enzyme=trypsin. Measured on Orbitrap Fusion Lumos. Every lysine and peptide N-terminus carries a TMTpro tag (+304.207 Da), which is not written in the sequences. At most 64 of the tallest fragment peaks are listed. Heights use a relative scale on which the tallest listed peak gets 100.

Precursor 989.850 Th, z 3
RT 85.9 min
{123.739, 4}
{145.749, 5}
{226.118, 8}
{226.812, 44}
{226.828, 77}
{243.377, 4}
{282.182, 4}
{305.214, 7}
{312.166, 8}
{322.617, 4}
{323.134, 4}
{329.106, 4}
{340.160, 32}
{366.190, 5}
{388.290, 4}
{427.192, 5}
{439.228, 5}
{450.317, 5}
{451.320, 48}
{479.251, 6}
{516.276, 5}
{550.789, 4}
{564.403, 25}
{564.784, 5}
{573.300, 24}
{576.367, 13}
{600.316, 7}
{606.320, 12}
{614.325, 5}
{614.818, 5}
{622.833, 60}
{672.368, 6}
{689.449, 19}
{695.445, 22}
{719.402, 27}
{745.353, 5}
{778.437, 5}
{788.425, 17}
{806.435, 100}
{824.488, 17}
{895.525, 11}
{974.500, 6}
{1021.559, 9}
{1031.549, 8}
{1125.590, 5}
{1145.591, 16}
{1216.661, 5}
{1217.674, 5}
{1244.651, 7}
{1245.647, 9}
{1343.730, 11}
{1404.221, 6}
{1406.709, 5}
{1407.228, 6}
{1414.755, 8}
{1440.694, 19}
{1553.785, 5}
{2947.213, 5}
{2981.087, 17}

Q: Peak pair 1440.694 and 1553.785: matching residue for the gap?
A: Gap 113.091: leucine or isoleucine (L/I), residue mass 113.084.

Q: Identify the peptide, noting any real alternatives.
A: WDLSPQNVVAIGDSGNDAEMLK
How sure: 0.99

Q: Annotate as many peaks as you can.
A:
806.44,b4
451.32,y1
340.16,int(PQN)
719.40,b3
564.40,y2
695.45,y3
1440.69,y11
788.43,b4-18
824.49,y4
1145.59,b7
606.32,b2
895.53,y5
1343.73,b9
1245.65,b8 iso1
226.12,int(PQ)
1031.55,b6
1414.76,b10
305.21,whole tag
1244.65,b8
1553.79,y12
1217.67,a8 iso1
439.23,int(PQNV)
778.44,a4
427.19,int(SPQN)
1216.66,a8